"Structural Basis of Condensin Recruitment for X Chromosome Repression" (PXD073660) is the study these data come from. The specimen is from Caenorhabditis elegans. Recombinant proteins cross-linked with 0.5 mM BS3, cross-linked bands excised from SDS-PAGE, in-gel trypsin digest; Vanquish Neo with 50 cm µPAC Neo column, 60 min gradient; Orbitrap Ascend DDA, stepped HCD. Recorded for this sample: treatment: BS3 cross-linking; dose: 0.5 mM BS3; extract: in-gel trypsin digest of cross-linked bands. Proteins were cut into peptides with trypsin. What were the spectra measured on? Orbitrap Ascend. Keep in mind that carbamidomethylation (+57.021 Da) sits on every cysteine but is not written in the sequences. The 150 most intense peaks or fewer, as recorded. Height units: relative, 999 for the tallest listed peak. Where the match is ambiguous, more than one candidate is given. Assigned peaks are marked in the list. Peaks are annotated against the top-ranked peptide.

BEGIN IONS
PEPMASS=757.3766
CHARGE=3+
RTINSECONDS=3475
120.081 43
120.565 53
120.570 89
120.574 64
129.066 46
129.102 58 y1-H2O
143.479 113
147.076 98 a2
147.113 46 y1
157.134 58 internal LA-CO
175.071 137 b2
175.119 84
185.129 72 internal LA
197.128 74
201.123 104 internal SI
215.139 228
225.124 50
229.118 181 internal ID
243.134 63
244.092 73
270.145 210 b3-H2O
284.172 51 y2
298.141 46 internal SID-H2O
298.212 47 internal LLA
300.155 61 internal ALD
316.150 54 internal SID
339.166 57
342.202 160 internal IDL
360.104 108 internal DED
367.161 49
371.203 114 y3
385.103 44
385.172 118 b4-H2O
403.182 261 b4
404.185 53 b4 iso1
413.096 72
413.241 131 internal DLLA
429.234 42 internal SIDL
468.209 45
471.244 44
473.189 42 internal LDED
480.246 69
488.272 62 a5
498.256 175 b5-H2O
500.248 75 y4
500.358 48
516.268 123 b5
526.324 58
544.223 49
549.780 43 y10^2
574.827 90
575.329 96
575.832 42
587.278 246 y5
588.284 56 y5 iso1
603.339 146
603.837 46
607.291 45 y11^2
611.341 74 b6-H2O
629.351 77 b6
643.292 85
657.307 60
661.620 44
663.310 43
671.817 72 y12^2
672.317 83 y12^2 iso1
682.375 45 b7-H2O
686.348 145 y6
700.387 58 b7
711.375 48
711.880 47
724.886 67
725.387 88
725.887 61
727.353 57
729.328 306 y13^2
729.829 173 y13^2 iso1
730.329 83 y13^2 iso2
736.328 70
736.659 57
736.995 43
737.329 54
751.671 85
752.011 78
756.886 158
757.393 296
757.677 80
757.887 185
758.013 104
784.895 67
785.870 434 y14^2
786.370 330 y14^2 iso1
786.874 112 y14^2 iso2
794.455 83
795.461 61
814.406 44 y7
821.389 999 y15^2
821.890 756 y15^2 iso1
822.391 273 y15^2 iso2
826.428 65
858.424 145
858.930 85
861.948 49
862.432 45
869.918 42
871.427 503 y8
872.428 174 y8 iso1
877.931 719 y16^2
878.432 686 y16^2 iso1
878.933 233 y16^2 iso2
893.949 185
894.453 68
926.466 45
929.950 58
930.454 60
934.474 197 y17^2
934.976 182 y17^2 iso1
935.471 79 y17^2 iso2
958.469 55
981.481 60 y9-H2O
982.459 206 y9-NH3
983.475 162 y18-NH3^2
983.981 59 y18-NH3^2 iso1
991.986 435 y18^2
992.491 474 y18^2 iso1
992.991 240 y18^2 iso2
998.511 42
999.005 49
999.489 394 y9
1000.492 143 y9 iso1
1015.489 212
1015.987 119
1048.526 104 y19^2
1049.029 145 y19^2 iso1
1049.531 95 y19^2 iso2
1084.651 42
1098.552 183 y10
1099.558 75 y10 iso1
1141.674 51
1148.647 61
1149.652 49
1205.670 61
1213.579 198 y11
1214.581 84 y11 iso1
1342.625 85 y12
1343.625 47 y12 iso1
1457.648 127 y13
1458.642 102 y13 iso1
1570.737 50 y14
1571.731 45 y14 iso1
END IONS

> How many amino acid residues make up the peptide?
Residue count: 21.

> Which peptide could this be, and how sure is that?
  SSIDLLALDEDVQGQVSESHK, 0.99